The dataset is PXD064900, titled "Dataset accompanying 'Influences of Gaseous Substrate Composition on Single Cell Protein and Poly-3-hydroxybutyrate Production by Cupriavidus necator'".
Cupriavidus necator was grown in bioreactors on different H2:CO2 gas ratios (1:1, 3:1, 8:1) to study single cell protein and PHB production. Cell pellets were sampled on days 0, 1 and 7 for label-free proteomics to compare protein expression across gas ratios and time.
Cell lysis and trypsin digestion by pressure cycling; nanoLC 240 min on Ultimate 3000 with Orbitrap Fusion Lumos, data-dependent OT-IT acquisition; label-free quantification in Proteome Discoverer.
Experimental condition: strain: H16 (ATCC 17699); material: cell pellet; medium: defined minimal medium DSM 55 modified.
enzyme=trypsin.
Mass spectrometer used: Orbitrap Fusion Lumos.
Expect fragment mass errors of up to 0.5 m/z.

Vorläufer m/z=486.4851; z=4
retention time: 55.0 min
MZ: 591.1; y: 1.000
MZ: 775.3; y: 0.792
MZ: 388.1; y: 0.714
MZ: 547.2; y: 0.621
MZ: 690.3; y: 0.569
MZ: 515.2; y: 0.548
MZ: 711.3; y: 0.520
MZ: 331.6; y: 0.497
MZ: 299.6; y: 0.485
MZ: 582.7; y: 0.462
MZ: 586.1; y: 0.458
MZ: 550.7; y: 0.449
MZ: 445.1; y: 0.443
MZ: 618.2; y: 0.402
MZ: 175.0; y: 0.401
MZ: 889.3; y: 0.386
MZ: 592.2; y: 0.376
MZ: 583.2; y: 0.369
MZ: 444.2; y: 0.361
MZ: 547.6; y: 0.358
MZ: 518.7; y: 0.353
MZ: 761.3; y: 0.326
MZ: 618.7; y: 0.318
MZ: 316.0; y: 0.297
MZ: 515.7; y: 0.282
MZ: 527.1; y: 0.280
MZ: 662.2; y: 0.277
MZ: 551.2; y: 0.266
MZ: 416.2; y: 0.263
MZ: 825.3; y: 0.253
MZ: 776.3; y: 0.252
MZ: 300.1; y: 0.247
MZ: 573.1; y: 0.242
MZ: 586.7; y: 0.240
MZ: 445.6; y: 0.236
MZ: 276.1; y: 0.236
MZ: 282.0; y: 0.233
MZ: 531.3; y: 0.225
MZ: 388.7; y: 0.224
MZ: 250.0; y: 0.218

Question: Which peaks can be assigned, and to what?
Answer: 775.3: y6 | 547.2: y9 2+ | 582.7: y10 2+ | 618.2: y11 2+ | 175.0: y1 | 889.3: y7 | 518.7: y8 2+ | 416.2: y3 | 776.3: y6 M+1 | 300.1: b3-H2O | 531.3: y4

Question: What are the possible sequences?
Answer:
#1 EGMKYVAAGM(ox)NPM(ox)DLKR (prob. 99%)

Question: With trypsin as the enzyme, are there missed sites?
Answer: Cleavage did not occur after K4 and K16; the total is 2.

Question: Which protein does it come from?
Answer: Chaperonin GroEL (groEL, A0A1K0ILF2), residues 102 to 118.

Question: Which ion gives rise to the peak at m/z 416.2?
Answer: m/z 416.2 corresponds to y3, i.e. the last 3 residues (LKR), charge 1+.